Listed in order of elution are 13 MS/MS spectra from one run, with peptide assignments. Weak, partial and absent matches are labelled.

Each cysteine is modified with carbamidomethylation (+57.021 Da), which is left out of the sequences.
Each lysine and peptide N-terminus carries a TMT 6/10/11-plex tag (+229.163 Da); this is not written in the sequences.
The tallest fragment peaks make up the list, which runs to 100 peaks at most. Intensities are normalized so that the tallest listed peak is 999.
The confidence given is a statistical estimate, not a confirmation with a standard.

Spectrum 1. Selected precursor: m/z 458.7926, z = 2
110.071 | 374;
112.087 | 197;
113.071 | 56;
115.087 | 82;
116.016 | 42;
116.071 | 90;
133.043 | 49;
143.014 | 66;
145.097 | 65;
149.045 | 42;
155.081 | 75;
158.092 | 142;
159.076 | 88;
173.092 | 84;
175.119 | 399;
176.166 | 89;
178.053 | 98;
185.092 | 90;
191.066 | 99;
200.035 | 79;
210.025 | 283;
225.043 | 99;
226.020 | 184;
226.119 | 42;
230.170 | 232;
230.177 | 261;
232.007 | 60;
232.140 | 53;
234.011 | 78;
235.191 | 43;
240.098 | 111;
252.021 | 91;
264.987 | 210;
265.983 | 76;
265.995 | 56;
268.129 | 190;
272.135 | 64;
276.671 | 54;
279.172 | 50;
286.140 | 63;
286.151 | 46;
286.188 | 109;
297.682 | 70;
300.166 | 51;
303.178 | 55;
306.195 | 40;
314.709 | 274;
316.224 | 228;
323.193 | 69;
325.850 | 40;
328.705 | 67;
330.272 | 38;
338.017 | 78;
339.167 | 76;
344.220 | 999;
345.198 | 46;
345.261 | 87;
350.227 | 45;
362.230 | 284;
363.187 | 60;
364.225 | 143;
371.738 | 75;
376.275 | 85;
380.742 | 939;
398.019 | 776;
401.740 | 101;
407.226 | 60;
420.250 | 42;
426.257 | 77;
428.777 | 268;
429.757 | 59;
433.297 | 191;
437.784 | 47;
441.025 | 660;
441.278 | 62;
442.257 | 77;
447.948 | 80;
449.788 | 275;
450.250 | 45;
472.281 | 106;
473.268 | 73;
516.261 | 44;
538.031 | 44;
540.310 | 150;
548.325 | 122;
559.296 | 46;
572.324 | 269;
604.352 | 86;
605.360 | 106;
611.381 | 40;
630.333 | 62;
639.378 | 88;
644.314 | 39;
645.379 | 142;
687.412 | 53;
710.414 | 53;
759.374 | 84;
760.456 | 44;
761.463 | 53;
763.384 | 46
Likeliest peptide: none found

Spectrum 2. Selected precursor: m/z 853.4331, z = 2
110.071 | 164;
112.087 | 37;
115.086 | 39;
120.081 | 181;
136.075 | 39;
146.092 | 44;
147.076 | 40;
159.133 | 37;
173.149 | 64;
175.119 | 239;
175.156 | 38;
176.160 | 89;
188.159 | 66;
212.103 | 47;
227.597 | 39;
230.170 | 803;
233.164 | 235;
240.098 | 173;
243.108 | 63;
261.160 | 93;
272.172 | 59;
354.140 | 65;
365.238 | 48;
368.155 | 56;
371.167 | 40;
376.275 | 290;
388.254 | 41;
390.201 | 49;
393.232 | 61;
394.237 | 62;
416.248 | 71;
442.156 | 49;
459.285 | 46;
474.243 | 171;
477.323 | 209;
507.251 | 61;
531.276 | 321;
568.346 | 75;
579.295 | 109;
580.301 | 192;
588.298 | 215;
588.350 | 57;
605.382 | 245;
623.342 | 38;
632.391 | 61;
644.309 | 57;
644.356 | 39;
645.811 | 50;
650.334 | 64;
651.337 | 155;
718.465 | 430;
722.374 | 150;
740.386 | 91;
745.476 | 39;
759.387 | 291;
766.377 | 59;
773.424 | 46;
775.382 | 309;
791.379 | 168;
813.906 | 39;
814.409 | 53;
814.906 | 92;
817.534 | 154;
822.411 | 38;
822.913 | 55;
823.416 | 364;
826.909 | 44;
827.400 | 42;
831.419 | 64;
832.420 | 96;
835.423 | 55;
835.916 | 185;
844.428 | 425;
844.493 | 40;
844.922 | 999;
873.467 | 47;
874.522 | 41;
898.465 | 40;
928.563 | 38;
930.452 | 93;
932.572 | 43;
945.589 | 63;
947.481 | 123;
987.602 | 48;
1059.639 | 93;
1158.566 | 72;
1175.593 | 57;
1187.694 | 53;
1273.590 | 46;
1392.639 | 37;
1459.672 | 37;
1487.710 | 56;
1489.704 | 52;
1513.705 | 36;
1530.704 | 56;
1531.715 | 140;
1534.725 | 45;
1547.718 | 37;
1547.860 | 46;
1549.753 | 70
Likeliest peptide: WDLDRFHGTSSR [99%]
Theoretical neutral mass: 1704.8535 Da
Protein's organism: Mus musculus
Peak identities: 110.071 Imm-H, 112.087 Imm-R-17, 120.081 Imm-F, 175.119 y_1, 230.170 whole tag, 388.254 a_1, 416.248 b_1, 474.243 y_8(2+), 507.251 y_5, 531.276 b_2, 579.295 y_10-18(2+), 588.298 y_10(2+), 644.309 y_6, 644.356 b_3, 645.811 y_11(2+), 759.387 b_4, 766.377 b_11(2+), 791.379 y_7, 844.428 prec-18(2+), 844.922 prec-17(2+), 898.465 b_5-17, 930.452 y_8-17, 947.481 y_8, 1158.566 y_10-17, 1175.593 y_10, 1273.590 y_11-17

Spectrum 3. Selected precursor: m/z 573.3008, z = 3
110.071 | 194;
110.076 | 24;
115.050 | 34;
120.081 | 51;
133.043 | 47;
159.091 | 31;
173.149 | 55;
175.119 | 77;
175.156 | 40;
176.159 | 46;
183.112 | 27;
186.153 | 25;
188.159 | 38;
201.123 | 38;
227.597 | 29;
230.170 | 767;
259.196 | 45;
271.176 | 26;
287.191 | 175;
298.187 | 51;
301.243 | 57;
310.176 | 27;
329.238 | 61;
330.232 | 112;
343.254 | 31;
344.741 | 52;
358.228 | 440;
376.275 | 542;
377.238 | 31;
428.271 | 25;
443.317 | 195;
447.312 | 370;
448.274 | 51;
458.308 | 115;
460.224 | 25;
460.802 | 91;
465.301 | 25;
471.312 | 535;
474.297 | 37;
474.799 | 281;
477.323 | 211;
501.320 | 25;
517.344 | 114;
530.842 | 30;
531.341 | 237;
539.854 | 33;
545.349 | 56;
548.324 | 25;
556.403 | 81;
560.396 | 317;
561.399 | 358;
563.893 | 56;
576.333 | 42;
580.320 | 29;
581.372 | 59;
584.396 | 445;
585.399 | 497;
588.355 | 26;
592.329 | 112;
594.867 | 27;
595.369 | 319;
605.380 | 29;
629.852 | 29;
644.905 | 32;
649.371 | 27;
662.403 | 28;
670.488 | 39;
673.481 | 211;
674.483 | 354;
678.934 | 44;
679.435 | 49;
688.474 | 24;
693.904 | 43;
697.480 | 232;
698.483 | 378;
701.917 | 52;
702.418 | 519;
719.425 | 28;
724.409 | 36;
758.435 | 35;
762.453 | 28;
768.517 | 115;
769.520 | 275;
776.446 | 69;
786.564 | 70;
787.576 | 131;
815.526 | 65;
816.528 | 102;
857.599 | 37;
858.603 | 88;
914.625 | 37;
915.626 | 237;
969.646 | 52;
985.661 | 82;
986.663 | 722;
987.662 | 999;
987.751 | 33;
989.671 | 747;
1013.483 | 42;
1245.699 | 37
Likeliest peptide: not identified
Some peaks fit a peptide that may have been co-isolated: GAIILAK [z=2] - 358.228 b_2, 376.275 y_1, 447.312 y_2, 471.312 b_3, 560.396 y_3, 584.396 b_4, 673.481 y_4, 697.480 b_5, 768.517 b_6, 786.564 y_5, 857.599 y_6

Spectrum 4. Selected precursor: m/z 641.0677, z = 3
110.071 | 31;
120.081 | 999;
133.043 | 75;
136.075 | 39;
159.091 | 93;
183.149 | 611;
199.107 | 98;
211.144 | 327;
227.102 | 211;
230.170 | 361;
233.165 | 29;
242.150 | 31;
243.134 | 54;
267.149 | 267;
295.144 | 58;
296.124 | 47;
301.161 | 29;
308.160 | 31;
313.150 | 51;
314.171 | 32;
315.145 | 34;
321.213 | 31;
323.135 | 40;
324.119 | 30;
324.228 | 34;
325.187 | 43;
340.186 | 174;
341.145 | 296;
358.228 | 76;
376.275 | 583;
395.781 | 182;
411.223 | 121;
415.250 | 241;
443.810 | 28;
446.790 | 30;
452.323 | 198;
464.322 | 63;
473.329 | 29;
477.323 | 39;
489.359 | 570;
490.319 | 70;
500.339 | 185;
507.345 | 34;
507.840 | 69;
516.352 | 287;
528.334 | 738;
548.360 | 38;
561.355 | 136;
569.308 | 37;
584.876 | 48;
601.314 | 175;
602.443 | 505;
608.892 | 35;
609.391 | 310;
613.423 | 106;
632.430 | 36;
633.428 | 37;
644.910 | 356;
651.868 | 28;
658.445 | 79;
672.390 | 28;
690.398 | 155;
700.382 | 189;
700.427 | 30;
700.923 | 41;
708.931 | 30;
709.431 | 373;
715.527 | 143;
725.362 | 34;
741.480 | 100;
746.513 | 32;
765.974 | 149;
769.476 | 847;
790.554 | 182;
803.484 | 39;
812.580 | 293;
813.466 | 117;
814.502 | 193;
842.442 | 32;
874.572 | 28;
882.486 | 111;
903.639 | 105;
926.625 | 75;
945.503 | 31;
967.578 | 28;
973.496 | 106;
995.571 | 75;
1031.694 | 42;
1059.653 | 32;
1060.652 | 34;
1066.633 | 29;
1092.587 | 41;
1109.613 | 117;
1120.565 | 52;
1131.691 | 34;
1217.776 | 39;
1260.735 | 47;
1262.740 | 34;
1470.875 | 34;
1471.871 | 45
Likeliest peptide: QGLLQPENPLLLK [99%]
Theoretical neutral mass: 1920.1814 Da
Protein's organism: Mus musculus
Peak identities: 230.170 whole tag, 323.135 internal-PEN-18, 324.228 internal-PLL, 325.187 internal-NPL, 341.145 internal-PEN, 358.228 b_1, 376.275 y_1, 415.250 b_2, 489.359 y_2, 500.339 a_3, 528.334 b_3, 602.443 y_3, 715.527 y_4, 741.480 a_5, 769.476 b_5, 812.580 y_5, 926.625 y_6, 967.578 a_7, 995.571 b_7, 1092.587 b_8-17, 1109.613 b_8

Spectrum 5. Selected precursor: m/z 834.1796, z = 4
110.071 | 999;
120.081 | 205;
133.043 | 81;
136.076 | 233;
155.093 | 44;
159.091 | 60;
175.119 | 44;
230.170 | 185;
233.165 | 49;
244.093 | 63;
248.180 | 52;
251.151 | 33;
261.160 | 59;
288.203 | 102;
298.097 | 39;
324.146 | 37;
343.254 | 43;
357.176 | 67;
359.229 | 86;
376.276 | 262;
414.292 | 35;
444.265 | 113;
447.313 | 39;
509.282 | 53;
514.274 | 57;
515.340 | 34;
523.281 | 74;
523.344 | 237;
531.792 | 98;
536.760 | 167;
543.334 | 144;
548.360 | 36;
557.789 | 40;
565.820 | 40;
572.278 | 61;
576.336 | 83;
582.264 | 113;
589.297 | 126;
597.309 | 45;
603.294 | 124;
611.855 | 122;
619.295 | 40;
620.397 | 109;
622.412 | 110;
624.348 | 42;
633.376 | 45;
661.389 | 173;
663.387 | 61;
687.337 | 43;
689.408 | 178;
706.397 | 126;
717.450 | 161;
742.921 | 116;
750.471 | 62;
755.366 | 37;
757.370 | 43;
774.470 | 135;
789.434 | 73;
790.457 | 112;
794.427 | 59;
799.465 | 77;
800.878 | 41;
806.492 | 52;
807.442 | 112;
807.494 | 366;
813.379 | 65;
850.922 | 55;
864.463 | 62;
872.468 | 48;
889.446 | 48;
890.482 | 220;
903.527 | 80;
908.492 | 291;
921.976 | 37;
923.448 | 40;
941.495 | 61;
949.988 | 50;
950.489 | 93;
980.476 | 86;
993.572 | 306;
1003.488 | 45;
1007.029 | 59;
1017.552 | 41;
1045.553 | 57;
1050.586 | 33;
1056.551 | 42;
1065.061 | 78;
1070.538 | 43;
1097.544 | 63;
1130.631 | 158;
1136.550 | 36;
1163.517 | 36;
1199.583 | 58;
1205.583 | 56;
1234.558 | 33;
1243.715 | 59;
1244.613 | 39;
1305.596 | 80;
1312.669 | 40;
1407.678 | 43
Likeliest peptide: VDVYTTHCPAGTSVQNMLHWGQVFK [99%]
Theoretical neutral mass: 3332.6840 Da
Protein's organism: Mus musculus
Peak identities: 110.071 Imm-H, 120.081 Imm-F, 133.043 Imm-C(cam), 136.076 Imm-Y, 159.091 Imm-W, 230.170 whole tag, 251.151 internal-LH, 298.097 internal-HC, 324.146 internal-HW, 376.276 y_1, 444.265 b_2, 514.274 b_7-18(2+), 515.340 a_3, 523.281 b_7(2+), 523.344 y_2, 543.334 b_3, 565.820 y_7(2+), 603.294 b_8(2+), 622.412 y_3, 687.337 b_10(2+), 706.397 b_4, 750.471 y_4, 757.370 b_12-18(2+), 789.434 b_5-18, 800.878 b_13-18(2+), 807.442 b_5, 807.494 y_5, 890.482 b_6-18, 908.492 b_6, 923.448 b_15(2+), 980.476 b_16(2+), 993.572 y_6, 1017.552 a_7, 1045.553 b_7, 1056.551 y_17-17(2+), 1065.061 y_17(2+), 1130.631 y_7, 1205.583 b_8, 1243.715 y_8

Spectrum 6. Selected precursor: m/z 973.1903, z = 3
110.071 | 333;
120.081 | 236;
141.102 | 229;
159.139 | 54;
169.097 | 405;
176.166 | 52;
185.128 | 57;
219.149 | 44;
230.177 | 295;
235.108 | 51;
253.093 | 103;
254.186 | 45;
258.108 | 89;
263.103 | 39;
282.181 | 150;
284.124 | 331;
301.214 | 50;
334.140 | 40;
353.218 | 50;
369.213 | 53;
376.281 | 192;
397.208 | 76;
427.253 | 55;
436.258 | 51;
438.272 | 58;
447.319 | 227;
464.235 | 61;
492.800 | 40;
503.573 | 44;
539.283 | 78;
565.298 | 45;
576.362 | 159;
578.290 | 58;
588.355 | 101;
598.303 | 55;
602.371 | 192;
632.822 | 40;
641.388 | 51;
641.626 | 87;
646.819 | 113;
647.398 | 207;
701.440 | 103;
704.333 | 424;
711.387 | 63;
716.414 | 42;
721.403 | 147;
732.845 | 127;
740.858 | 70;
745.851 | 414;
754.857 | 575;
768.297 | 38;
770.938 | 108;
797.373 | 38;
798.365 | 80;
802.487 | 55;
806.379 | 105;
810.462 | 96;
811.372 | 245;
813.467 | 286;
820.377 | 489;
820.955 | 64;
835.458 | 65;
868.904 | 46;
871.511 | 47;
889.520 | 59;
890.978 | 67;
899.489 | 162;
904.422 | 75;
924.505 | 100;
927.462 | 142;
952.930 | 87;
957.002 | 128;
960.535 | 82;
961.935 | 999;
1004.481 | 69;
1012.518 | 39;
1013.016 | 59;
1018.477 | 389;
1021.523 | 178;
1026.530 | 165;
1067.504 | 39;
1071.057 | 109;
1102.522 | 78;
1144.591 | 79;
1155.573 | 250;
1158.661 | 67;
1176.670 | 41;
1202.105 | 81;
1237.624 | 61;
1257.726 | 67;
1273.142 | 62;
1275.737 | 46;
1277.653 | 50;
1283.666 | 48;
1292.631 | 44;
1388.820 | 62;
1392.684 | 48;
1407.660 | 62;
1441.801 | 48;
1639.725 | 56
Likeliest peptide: GTTVITSLSSVLHDSTEFPNPEK [99%]
Theoretical neutral mass: 2916.5486 Da
Protein's organism: Mus musculus
Peak identities: 110.071 Imm-H, 120.081 Imm-F, 588.355 b_4, 602.371 y_3, 701.440 b_5, 716.414 y_4, 802.487 b_6, 813.467 y_5, 820.955 b_14(2+), 871.511 b_7-18, 889.520 b_7, 960.535 y_6, 1158.661 b_10-18, 1176.670 b_10, 1257.726 b_11-18, 1275.737 b_11, 1277.653 y_9, 1388.820 b_12, 1392.684 y_10
Probably mixed in: AHCLSEVEHDTMPADLPAIAADFVEDQEVCKNYAEAK [z=5] - 924.505 y_6, 927.462 b_6, 1026.530 b_7, 1155.573 b_8, 1292.631 b_9, 1407.660 b_10

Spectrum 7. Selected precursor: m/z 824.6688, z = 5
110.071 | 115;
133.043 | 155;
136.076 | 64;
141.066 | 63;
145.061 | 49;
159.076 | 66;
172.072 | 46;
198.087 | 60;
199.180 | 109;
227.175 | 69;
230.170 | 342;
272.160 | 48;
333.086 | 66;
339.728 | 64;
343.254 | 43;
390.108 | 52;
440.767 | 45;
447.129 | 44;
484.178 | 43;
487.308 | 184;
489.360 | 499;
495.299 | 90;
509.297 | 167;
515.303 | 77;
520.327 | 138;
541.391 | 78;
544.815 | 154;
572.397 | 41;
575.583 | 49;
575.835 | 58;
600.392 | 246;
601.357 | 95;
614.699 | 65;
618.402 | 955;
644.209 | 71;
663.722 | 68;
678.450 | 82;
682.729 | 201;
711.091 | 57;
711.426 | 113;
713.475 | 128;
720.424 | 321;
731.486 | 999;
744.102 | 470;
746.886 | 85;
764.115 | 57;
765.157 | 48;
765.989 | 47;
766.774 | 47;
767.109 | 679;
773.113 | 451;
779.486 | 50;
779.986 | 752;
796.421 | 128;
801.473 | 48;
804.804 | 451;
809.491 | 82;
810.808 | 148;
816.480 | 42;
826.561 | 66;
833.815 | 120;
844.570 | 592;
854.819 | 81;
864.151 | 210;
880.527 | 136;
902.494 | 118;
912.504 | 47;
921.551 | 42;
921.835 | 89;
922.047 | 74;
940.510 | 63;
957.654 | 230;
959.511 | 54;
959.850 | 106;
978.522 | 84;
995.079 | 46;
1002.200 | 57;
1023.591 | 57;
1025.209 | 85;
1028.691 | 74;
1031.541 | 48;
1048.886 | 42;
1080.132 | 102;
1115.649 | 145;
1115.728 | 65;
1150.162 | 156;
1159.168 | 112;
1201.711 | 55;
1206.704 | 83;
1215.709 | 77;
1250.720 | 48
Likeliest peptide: unknown

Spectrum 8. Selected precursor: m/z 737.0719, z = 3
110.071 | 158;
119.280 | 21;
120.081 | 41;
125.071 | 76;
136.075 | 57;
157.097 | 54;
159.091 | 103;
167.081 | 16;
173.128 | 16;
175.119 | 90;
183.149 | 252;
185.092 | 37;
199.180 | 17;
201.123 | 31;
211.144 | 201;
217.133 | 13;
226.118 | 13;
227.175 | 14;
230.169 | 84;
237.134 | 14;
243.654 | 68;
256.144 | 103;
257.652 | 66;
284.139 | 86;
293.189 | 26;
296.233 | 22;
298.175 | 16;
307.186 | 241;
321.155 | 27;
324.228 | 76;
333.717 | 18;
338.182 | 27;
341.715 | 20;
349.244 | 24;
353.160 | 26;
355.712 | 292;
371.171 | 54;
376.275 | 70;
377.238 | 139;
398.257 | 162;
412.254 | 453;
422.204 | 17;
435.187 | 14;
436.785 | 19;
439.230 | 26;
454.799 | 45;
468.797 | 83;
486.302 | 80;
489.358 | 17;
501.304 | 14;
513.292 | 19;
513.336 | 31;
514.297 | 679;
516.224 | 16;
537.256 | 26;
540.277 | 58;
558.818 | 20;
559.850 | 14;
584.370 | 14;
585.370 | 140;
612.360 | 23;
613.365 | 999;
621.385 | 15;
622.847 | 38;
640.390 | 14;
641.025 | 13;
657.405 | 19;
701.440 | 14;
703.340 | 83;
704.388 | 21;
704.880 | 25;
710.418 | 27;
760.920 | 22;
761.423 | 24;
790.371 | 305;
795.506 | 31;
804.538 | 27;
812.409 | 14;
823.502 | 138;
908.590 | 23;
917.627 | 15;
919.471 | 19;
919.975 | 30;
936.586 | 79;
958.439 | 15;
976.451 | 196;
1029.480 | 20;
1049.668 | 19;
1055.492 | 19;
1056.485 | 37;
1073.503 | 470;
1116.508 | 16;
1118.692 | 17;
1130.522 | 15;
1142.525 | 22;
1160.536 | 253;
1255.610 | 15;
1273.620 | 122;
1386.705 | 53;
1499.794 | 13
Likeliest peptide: FHVPLLLSPWSYTTYR [99%]
Theoretical neutral mass: 2208.1935 Da
Protein's organism: Mus musculus
Peak identities: 110.071 Imm-H, 120.081 Imm-F, 136.075 Imm-Y, 157.097 internal-SP-28, 159.091 Imm-W, 167.081 internal-SP-18, 173.128 internal-LS-28, 175.119 y_1, 183.149 internal-PL-28, 185.092 internal-SP, 199.180 internal-LL-28, 201.123 internal-LS, 211.144 internal-PL, 227.175 internal-LL, 230.169 whole tag, 237.134 internal-HV, 256.144 internal-PW-28, 257.652 b_2(2+), 284.139 internal-PW, 298.175 internal-LSP, 307.186 b_3(2+), 321.155 y_2-17, 324.228 internal-PLL, 338.182 y_2, 349.244 a_1, 353.160 internal-SPW-18, 355.712 b_4(2+), 371.171 internal-SPW, 377.238 b_1, 412.254 b_5(2+), 422.204 y_3-17, 439.230 y_3, 468.797 b_6(2+), 486.302 a_2, 514.297 b_2, 537.256 y_8(2+), 540.277 y_4, 559.850 b_8-18(2+), 585.370 a_3, 613.365 b_3, 703.340 y_5, 710.418 b_4, 790.371 y_6, 795.506 a_5, 823.502 b_5, 908.590 a_6, 936.586 b_6, 958.439 y_7-18, 976.451 y_7, 1049.668 b_7, 1055.492 y_8-18, 1056.485 y_8-17, 1073.503 y_8, 1118.692 b_8-18, 1142.525 y_9-18, 1160.536 y_9, 1255.610 y_10-18, 1273.620 y_10, 1386.705 y_11, 1499.794 y_12

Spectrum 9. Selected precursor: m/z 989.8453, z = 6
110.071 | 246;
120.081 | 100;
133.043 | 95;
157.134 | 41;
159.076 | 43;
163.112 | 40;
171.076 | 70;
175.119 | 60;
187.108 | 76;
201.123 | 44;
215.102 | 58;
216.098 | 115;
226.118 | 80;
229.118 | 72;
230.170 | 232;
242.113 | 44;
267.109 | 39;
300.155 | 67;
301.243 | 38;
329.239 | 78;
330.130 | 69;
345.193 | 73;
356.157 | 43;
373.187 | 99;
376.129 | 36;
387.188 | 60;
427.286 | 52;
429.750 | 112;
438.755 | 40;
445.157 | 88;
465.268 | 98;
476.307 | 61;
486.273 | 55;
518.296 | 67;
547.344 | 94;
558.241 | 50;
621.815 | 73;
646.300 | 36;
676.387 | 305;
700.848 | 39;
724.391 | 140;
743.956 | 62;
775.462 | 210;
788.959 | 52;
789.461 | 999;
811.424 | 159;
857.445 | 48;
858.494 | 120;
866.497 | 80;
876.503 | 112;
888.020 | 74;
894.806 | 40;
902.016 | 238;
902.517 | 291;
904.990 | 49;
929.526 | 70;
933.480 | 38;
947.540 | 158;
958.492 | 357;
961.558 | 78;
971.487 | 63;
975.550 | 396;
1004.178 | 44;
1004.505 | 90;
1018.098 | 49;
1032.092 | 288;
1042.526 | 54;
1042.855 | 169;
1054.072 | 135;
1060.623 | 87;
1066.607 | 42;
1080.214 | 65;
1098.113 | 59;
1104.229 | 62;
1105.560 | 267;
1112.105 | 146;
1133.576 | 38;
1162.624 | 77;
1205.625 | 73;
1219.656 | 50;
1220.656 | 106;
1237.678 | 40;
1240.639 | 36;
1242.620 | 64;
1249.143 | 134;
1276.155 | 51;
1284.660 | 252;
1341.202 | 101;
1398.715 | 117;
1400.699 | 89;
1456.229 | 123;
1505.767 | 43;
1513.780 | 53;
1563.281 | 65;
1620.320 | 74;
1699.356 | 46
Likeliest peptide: unidentified

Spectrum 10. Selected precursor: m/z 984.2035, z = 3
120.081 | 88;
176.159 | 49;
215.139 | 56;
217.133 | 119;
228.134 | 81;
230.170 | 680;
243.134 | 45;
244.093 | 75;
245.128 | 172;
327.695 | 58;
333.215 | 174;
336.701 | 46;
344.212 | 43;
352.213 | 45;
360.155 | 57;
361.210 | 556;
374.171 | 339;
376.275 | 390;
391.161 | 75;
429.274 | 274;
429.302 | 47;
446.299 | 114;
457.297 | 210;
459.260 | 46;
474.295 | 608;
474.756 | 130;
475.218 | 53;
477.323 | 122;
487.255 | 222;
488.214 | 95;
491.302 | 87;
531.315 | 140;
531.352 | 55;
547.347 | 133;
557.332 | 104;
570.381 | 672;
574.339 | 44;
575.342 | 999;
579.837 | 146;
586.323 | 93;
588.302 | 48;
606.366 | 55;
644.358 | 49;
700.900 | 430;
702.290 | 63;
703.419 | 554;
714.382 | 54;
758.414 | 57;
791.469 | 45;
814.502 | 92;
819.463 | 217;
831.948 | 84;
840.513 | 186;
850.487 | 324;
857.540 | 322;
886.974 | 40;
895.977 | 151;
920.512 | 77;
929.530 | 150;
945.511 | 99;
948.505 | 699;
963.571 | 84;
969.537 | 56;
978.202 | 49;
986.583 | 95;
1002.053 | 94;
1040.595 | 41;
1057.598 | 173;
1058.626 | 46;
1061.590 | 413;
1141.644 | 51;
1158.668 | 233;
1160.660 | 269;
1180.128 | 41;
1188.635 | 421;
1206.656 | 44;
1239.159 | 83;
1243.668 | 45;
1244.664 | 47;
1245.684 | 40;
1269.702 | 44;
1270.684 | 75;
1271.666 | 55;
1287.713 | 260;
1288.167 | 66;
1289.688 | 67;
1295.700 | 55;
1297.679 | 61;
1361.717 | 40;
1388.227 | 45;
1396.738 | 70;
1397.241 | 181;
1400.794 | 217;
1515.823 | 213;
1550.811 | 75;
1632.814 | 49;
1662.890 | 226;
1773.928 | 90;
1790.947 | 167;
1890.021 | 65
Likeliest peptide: MLTPFELVQFDIETAEPLRDK [99%]
Theoretical neutral mass: 2949.5927 Da
Protein's organism: Mus musculus
Peak identities: 120.081 Imm-F, 215.139 internal-LT, 217.133 internal-PF-28, 228.134 internal-VQ, 230.170 whole tag, 243.134 internal-EL, 245.128 internal-PF, 333.215 a_1, 361.210 b_1, 374.171 internal-PFE, 376.275 y_1, 391.161 internal-QFD, 429.274 y_5(2+), 446.299 a_2, 459.260 internal-LTPF, 474.295 b_2, 475.218 internal-TPFE, 487.255 internal-PFEL, 491.302 y_2, 547.347 a_3, 557.332 b_3-18, 575.342 b_3, 579.837 y_8(2+), 586.323 internal-PFELV, 644.358 y_9(2+), 700.900 y_10(2+), 714.382 internal-PFELVQ, 758.414 y_11(2+), 791.469 a_5, 819.463 b_5, 831.948 y_12(2+), 840.513 y_5-17, 857.540 y_5, 886.974 y_13-18(2+), 895.977 y_13(2+), 920.512 a_6, 945.511 y_14(2+), 948.505 b_6, 978.202 prec-18(3+), 986.583 y_6, 1002.053 y_15(2+), 1040.595 y_7-17, 1061.590 b_7, 1141.644 y_8-17, 1158.668 y_8, 1160.660 b_8, 1180.128 y_18-17(2+), 1188.635 y_18(2+), 1239.159 y_19(2+), 1269.702 y_9-18, 1287.713 y_9, 1288.167 b_20(2+), 1295.700 y_20(2+), 1400.794 y_10, 1515.823 y_11, 1550.811 b_11, 1662.890 y_12, 1773.928 y_13-17, 1790.947 y_13, 1890.021 y_14

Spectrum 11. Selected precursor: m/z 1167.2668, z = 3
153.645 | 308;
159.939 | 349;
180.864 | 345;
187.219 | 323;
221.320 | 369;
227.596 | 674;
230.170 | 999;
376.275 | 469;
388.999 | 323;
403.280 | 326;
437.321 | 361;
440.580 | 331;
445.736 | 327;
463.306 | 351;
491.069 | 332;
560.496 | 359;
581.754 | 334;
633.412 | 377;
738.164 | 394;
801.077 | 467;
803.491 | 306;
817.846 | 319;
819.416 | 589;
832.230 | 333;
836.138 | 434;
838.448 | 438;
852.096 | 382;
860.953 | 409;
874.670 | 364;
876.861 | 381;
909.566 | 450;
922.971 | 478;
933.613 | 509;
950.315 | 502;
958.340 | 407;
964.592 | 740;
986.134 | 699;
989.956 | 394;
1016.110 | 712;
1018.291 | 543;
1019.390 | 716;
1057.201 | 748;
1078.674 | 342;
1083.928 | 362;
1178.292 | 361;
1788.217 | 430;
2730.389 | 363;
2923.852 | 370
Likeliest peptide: none found

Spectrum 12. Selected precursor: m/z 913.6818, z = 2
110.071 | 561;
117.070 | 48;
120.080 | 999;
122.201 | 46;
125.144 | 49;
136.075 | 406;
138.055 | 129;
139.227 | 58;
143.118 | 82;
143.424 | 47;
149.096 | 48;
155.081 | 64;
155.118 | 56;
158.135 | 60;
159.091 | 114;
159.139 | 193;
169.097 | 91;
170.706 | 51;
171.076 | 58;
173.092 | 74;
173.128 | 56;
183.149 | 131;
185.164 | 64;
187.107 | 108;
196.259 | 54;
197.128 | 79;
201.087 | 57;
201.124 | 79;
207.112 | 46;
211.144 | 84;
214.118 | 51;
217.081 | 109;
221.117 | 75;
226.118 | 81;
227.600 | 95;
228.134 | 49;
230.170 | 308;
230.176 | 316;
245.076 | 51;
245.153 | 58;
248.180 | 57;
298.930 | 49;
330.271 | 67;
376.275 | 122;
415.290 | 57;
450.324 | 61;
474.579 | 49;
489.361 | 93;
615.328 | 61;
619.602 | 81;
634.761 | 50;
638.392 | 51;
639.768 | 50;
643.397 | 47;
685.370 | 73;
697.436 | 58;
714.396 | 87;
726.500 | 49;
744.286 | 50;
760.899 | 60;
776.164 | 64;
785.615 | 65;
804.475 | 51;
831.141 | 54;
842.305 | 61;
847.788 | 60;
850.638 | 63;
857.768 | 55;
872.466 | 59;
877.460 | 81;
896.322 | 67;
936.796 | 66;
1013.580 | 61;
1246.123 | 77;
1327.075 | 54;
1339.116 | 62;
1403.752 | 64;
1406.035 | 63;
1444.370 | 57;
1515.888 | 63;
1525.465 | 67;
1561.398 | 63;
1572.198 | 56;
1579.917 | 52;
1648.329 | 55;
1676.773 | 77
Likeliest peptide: no confident match

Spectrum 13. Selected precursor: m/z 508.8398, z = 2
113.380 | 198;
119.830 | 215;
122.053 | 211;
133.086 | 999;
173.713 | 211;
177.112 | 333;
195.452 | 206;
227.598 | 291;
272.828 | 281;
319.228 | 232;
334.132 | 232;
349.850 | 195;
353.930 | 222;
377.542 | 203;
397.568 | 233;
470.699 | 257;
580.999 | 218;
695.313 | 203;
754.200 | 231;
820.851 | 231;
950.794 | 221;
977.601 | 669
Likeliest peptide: not identified

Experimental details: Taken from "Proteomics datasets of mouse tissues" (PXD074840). Sample species: Mus musculus. The digesting enzyme was trypsin. Setup: Orbitrap Exploris 240, HCD.